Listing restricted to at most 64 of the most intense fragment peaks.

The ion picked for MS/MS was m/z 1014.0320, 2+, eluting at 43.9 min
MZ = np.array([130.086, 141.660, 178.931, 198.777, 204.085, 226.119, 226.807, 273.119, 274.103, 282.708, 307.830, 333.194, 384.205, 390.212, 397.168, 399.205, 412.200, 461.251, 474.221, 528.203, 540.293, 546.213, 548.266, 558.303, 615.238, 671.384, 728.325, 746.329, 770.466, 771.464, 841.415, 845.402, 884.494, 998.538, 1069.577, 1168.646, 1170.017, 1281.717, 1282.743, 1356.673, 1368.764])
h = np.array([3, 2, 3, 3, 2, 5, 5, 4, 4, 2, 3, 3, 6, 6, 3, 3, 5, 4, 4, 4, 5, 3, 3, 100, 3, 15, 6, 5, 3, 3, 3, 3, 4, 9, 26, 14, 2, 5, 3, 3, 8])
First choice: ITGDSGQSLVANNVIPAGWK, probability 99%
Molecular formula: C89H143N25O29
Calculated mass: 2026.0484 Da
Share of listed intensity explained: 80%
Cleavages seen: 13 of 19
Measured neutral mass: 2026.049 Da
Residues the ladder does not order: I1-S5, G6-Q7, W19-K20
Interpreted peaks: 130.086: y1-NH3 | 226.119: internal PAG | 273.119: internal SGQ | 274.103: internal TGD | 333.194: y2 | 390.212: y3 | 412.200: internal PAGW | 461.251: y4 | 474.221: b5 | 558.303: y5 | 671.384: y6 | 728.325: b8-H2O | 746.329: b8 | 770.466: y7 | 841.415: b9-H2O | 884.494: y8 | 998.538: y9 | 1069.577: y10 | 1168.646: y11 | 1281.717: y12 | 1356.673: b14 | 1368.764: y13

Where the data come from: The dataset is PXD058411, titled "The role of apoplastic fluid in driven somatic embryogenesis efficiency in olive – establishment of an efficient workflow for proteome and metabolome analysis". The analysed material came from Olea europaea subsp. europaea. Sample conditions: strain: cultivar Galega vulgar, embryogenic line; material: conditioned culture medium (secretome). The enzyme used for digestion was trypsin. What were the spectra measured on? Orbitrap Exploris 240.